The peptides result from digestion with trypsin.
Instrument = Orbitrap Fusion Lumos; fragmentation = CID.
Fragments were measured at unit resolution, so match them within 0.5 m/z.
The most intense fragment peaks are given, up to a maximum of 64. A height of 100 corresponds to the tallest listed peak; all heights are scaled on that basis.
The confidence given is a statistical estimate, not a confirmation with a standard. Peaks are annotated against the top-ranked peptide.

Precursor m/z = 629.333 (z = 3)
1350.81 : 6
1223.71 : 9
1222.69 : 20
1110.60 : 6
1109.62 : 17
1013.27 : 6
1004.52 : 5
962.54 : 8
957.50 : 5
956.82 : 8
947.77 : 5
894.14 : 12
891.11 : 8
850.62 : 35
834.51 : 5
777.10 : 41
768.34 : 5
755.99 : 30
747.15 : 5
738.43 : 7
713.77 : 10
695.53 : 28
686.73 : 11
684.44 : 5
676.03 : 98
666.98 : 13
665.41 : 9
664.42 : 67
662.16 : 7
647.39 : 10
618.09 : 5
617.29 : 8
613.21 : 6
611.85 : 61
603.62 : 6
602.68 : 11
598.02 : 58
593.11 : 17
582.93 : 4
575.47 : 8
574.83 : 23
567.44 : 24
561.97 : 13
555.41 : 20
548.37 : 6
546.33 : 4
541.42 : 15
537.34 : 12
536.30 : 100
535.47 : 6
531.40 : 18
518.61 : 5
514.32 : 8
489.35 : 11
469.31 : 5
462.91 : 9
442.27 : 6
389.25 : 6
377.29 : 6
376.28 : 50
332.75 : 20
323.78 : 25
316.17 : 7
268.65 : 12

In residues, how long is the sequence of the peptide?
Its length is 13 residues.

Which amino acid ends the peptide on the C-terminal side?
K = lysine.

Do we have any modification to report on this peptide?
Yes, the peptide is modified: carbamidomethylation on C12 and a TMT 6/10/11-plex tag on K13.

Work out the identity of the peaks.
- y1 +K[TMT6plex], 376.28
- y2 +C[Carbamidomethyl], 536.30
- y2^2, 268.65
- y3 +Q, 664.42
- y3^2, 332.75
- y4^2 +L, 389.25
- y5^2 +F, 462.91
- y6^2 +H, 531.40
- y7^2 +S, 574.83
- y9^2 +QL, 695.53
- y10^2 +Y, 777.10
- y11^2 +F, 850.62
- y11^3, 567.44
- y12^2 +S, 894.14
- b6, 738.43
- b8 +SH, 962.54
- b9 +F, 1109.62
- b9^2, 555.41
- b10 +L, 1222.69
- b10^2, 611.85
- b11 +Q, 1350.81
- b11^2, 676.03
- b12^2 +C[Carbamidomethyl], 755.99
- y3-17, 647.39
- b3-18, 316.17
- b9-18^2, 546.33
- b11-18^2, 666.98
- a4, 469.31
- y1 M+1, 377.29
- y2 M+1, 537.34
- y3 M+1, 665.41
- b9 M+1, 1110.60
- b10 M+1, 1223.71

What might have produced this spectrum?
VSFYQLSHFLQC[Carbamidomethyl]K[TMT6plex] 0.99

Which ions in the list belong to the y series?
y1, y2, y3, y4, y5, y6, y7, y9, y10, y11 and y12.

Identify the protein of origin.
Sarcoplasmic/endoplasmic reticulum calcium ATPase 2 (ATP2A2, P16615), residues 864 to 876.

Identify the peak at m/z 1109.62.
Peak m/z 1109.62 -> b9: the first 9 residues (VSFYQLSHF), charge 1+.